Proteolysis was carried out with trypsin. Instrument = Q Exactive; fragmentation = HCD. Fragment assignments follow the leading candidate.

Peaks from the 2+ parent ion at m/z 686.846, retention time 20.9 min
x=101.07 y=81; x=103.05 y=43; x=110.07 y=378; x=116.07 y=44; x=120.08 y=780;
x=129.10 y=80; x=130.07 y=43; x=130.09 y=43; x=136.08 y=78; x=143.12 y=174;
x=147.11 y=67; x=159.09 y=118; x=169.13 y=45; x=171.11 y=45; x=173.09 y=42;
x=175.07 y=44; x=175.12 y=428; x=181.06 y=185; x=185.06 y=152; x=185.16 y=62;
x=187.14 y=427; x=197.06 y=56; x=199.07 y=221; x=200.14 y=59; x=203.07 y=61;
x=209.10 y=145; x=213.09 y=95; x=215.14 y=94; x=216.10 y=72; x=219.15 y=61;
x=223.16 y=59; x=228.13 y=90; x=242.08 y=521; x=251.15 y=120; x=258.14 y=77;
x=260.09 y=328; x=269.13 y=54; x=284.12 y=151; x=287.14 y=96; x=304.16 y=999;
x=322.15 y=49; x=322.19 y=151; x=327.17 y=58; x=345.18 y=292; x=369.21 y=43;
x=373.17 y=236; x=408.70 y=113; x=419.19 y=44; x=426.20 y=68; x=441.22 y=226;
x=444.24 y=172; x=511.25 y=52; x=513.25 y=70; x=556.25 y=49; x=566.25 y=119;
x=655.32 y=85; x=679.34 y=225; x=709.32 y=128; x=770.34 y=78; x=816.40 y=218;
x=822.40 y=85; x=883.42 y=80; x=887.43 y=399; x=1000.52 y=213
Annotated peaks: 304.16: y2, 120.08: imm. F, 242.08: b3-H2O, 175.12: y1, 887.43: y7, 110.07: imm. H, 260.09: b3, 345.18: a4, 373.17: b4, 679.34: y5, 816.40: y6, 1000.52: y8, 143.12: int. GI-CO, 185.06: b2-H2O, 322.19: int. IAH, 209.10: int. AH, 251.15: int. HL, 566.25: y4, 408.70: y6++, 287.14: y2-NH3, 258.14: int. SGI, 513.25: int. HLFD, 203.07: b2, 223.16: int. HL-CO, 171.11: int. GI, 419.19: y3, 175.07: a2
Likeliest peptide: DSGIIAHLFDER (99%)
Formula: C60H93N17O20 | Matched intensity: 65% | Bond coverage: 10 of 11 | Order not shown by the fragments: D1-S2